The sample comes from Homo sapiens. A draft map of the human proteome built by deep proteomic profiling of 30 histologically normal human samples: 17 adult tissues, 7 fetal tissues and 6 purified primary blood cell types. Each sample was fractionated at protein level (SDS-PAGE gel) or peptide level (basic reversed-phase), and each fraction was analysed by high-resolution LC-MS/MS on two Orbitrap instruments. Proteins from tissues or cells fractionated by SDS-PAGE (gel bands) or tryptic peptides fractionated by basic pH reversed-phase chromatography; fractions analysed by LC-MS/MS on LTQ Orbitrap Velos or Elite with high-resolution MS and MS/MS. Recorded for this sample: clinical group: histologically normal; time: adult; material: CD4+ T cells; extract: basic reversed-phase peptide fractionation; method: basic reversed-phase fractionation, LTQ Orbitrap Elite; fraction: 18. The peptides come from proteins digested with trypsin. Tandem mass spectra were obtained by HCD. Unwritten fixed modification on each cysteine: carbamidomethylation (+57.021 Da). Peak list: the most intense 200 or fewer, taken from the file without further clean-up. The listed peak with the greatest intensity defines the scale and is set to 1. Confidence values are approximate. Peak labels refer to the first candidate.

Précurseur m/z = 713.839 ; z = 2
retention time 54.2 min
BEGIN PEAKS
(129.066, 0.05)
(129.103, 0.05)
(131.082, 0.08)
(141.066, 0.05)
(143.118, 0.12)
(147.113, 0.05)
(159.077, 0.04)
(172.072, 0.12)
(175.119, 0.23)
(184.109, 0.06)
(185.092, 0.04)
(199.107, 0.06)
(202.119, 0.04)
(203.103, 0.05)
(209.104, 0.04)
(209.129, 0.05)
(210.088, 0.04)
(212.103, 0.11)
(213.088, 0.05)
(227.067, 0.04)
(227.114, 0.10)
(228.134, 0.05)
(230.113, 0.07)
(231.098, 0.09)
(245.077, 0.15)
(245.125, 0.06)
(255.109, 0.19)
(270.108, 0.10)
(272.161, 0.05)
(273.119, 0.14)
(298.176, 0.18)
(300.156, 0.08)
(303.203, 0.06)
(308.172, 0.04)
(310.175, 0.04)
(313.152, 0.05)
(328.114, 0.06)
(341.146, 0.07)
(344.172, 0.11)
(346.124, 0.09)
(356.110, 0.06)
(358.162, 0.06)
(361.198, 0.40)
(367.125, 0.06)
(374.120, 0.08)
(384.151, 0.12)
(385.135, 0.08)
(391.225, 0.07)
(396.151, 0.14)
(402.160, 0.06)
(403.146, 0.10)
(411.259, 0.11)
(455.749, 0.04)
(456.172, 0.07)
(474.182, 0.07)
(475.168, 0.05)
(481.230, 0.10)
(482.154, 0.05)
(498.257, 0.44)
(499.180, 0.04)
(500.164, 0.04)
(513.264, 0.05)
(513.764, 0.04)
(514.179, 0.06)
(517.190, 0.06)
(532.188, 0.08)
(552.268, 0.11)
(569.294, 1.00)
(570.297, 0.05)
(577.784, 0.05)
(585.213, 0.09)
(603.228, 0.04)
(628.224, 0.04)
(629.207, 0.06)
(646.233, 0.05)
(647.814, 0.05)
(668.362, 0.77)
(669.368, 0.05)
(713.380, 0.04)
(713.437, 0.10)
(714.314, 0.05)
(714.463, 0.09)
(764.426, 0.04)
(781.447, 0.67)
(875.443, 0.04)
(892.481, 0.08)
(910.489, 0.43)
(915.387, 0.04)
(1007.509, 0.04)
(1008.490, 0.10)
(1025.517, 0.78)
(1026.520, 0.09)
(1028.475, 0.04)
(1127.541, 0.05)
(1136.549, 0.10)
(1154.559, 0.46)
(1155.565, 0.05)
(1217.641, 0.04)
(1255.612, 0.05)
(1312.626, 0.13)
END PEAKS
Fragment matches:
175.119	y1
361.198	y2
498.257	y3
569.294	y4
668.362	y5
781.447	y6
391.225	y6(2+)
910.489	y7
455.749	y7(2+)
1025.517	y8
513.264	y8(2+)
1154.559	y9
577.784	y9(2+)
1255.612	y10
1312.626	y11
172.072	b2
273.119	b3
402.160	b4
517.190	b5
646.233	b6
344.172	y2-NH3
481.230	y3-NH3
552.268	y4-NH3
764.426	y6-NH3
892.481	y7-H2O
1007.509	y8-H2O
1008.490	y8-NH3
1136.549	y9-H2O
647.814	y11-H2O(2+)
255.109	b3-H2O
384.151	b4-H2O
499.180	b5-H2O
628.224	b6-H2O
245.125	a3
131.082	internal GT-CO
141.066	internal GT-H2O
159.077	internal GT
203.103	internal TE-CO
209.104	internal AH
213.088	internal TE-H2O
227.067	internal ED-H2O
231.098	internal TE
245.077	internal ED
308.172	internal VAH
328.114	internal TED-H2O
346.124	internal TED
356.110	internal EDE-H2O
358.162	internal DEL
374.120	internal EDE
403.146	internal GTED
475.168	internal TEDE
513.764	y8(2+) isotope
570.297	y4 isotope
669.368	y5 isotope
1026.520	y8 isotope
1155.565	y9 isotope
Peptide matches:
- [Carbamyl]-AGTEDELVAHWR (confidence 99%)
Modified residues: carbamylation on the N-terminus
Elemental formula: C61H91N19O21
Explained intensity: 74%
Bond coverage: 11 of 11
Source protein: Nesprin-3 (SYNE3, Q6ZMZ3)
Protein's organism: Homo sapiens